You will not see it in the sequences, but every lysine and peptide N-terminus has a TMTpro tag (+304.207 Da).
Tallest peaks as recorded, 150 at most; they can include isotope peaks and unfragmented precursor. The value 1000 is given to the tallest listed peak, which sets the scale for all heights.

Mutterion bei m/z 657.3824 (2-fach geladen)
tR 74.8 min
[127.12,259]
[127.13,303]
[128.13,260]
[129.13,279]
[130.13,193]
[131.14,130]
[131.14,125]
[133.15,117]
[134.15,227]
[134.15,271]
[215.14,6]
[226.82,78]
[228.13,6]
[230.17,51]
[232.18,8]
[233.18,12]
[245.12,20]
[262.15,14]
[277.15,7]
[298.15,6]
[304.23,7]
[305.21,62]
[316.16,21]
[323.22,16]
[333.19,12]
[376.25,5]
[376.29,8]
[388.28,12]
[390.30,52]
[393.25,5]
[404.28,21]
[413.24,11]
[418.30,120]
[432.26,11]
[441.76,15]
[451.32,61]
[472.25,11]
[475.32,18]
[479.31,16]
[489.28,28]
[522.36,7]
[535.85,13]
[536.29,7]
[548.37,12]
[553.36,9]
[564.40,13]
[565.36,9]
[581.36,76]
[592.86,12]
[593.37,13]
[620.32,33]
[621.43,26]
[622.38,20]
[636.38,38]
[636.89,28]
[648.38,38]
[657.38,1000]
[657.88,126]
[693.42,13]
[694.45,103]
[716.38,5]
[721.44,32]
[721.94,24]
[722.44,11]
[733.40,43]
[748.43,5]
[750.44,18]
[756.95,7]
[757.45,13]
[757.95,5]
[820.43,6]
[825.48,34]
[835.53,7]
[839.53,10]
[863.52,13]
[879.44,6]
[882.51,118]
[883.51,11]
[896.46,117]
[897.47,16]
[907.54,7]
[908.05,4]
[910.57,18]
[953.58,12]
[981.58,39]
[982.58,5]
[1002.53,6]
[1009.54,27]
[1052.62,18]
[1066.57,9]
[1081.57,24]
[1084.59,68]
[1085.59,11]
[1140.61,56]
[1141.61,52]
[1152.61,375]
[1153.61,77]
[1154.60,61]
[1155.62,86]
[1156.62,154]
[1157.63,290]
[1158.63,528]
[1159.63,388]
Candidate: LYLMGVASR
Assignment confidence: confident
Modifications: only the fixed ones | Formula: C53[13C]7H101N13[15N]2O15S | Calculated mass: 1312.7498 Da | Precursor error: +0.4 ppm | Backbone bonds with an ion: 7 of 8 | Taxon: Bdellovibrio bacteriovorus | Measured neutral mass: 1312.750 Da
Peak identities: reporter ion 127.12 | reporter ion 127.13 | reporter ion 128.13 | reporter ion 129.13 | reporter ion 130.13 | reporter ion 131.14 | reporter ion 131.14 | reporter ion 133.15 | reporter ion 134.15 | reporter ion 134.15 | GVA internal 228.13 | y2-NH3 245.12 | y2 262.15 | intact tag 305.21 | y3-NH3 316.16 | y3 333.19 | a1 390.30 | b1 418.30 | y4 432.26 | y5-NH3 472.25 | y5 489.28 | a2 553.36 | b2 581.36 | y6 620.32 | precursor-H2O++ 648.38 | precursor++ 657.38 | precursor++ iso1 657.88 | b3 694.45 | y7-NH3 716.38 | y7 733.40 | b4 825.48 | y8-NH3 879.44 | b5 882.51 | b5 iso1 883.51 | y8 896.46 | y8 iso1 897.47 | a6 953.58 | b6 981.58 | b6 iso1 982.58 | b7 1052.62

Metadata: The sample material stems from Bdellovibrio bacteriovorus HD100. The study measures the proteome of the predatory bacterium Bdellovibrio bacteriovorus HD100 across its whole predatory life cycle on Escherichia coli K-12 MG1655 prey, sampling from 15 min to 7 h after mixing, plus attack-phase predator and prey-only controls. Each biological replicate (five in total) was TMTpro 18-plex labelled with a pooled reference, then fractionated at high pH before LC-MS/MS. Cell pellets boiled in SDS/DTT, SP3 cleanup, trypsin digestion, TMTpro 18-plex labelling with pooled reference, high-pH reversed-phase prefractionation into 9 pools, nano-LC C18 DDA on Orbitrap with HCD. Recorded for this sample: strain: HD100 and K-12 MG1655; material: cell pellet; genotype: wild type; medium: Ca/HEPES buffer. Peptides were generated by digestion with trypsin. The instrument was Orbitrap Fusion Lumos.